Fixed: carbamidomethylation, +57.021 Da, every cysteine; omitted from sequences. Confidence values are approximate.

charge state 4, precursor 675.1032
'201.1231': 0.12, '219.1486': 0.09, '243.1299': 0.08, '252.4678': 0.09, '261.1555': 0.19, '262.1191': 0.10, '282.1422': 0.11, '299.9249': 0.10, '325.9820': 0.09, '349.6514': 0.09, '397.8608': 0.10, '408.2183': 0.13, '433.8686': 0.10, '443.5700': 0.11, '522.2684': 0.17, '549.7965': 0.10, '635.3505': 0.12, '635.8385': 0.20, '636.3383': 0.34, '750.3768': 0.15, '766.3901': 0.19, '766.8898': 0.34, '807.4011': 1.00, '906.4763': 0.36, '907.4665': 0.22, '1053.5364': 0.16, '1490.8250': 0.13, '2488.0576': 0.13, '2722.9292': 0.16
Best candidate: KQKVEGTEPTTAFNLFVGN(deam)LNFNK
Reliability: high
Chemical formula: C122H189N31O38
Monoisotopic mass: 2696.3810 Da
Precursor mass error: +1.0 ppm
Explained intensity: 61%
Bond coverage: 11 of 23
Source protein: Nucleolin (NCL, P19338)
Position in protein: 295-318
Species: Homo sapiens
Observed mass: 2696.384 Da
Interpreted peaks: 261.1555 [y2] | 262.1191 [internal FN] | 408.2183 [y3] | 522.2684 [y4] | 549.7965 [b10^2+] | 635.3505 [y5] | 635.8385 [b12^2+] | 750.3768 [y6] | 766.3901 [b14^2+] | 766.8898 [b14^2+ M+1] | 807.4011 [y7] | 906.4763 [y8] | 1053.5364 [y9]

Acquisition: The biological source of the sample is Homo sapiens. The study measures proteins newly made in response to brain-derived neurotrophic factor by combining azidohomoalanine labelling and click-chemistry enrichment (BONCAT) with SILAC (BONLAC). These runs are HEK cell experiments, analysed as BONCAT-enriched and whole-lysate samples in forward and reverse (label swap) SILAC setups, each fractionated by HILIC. Sample conditions: material: cultured cells; fraction: HILIC fraction 13. Proteolysis: trypsin. Fragmented by HCD.